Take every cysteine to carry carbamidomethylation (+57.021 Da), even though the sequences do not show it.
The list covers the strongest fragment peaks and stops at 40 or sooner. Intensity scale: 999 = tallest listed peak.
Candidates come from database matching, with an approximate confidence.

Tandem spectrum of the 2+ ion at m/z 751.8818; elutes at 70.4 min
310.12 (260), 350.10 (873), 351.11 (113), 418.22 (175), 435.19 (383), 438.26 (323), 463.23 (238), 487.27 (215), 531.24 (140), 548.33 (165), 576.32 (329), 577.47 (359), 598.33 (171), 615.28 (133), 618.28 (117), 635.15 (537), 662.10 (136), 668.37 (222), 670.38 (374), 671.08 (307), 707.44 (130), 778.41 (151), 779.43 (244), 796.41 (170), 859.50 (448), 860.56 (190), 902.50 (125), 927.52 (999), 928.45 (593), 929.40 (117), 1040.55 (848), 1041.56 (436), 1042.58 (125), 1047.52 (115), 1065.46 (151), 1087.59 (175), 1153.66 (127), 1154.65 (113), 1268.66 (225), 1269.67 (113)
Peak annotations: 310.12 y2; 438.26 y3; 668.37 y5; 796.41 y6; 927.52 y7; 1040.55 y8; 1153.66 y9; 577.47 y9^2; 1268.66 y10; 635.15 y10^2; 670.38 y11^2; 350.10 b3; 463.23 b4; 576.32 b5; 707.44 b6; 1065.46 b9; 778.41 y6-18; 779.43 y6-17; 1047.52 b9-18; 435.19 a4; 548.33 a5; 351.11 b3 iso1; 928.45 y7 iso1; 1041.56 y8 iso1; 1154.65 y9 iso1; 1269.67 y10 iso1
Match: YADILMQTEKKY [99%]
Calculated mass: 1501.7487 Da | Explained intensity: 77% | Backbone bonds with an ion: 9 of 11 | Protein match: Small ribosomal subunit protein uS5 (rps2, O74892) | Residues: 242-253 | Neutral mass: 1501.749 Da | Order not shown by the fragments: T8-E9, K11-Y12

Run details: The sample was obtained from Schizosaccharomyces pombe OY26. Sample details: strain: oy26; material: whole cell lysate; extract: in-gel digest with GluC. The digesting enzyme was Glu-C. Instrument and fragmentation method: LTQ Orbitrap Elite, CID. Fragments were measured at unit resolution, so match them within 0.5 m/z.